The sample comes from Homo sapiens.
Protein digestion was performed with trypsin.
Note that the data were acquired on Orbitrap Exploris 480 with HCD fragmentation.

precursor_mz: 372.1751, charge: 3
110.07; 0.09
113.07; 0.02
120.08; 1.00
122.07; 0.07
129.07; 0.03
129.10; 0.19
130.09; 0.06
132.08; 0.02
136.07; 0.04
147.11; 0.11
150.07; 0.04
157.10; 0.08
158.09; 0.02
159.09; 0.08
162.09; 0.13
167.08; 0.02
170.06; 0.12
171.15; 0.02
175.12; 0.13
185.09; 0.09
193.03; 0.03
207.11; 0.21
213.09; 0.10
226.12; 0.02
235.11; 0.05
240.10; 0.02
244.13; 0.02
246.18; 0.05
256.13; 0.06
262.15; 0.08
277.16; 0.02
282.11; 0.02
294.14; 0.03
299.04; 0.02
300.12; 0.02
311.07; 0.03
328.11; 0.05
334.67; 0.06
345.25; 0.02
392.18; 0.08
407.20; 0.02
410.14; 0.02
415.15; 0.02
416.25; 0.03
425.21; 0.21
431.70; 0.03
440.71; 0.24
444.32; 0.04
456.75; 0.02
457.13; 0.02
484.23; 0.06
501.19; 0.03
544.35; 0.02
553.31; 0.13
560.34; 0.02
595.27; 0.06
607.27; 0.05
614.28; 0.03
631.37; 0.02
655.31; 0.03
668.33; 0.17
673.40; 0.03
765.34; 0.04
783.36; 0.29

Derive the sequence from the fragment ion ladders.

For precursor m/z 372.1751 and charge 3+: neutral mass 1113.503 Da.

In the y series, reading runs from the C-terminus and begins at water plus a proton (19.018):
y1 175.12: +156.10 = R
y2 262.15: +87.03 = S
y3 425.21: +163.06 = Y
y4 553.31: +128.10 = K
y5 668.33: +115.02 = D
y6 783.36: +115.03 = D
MH+ exceeds the last y ion by 331.15, corresponding to a gap (residues unknown)

What the steps support is (331.15 Da)DDKYSR; they leave the rest open.

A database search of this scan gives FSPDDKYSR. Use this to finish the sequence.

The gap of 331.15 is FSP, calculated 331.153.
The peptide's calculated mass is 1113.509 Da.

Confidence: firm
Fragment ions:
| m/z | ion |
|---|---|
| 120.08 | imm F |
| 136.07 | imm Y |
| 157.10 | internal SP-CO |
| 158.09 | y1-NH3 |
| 167.08 | internal SP-H2O |
| 175.12 | y1 |
| 185.09 | internal SP |
| 207.11 | a2 |
| 213.09 | internal PD |
| 235.11 | b2 |
| 244.13 | internal DK |
| 262.15 | y2 |
| 277.16 | y4++ |
| 282.11 | internal SPD-H2O |
| 294.14 | y7+++ |
| 300.12 | internal SPD |
| 328.11 | internal PDD |
| 334.67 | y5++ |
| 392.18 | y6++ |
| 407.20 | y3-H2O |
| 415.15 | internal SPDD |
| 425.21 | y3 |
| 431.70 | y7-H2O++ |
| 440.71 | y7++ |
| 484.23 | y8++ |
| 553.31 | y4 |
| 668.33 | y5 |
| 765.34 | y6-H2O |
| 783.36 | y6 |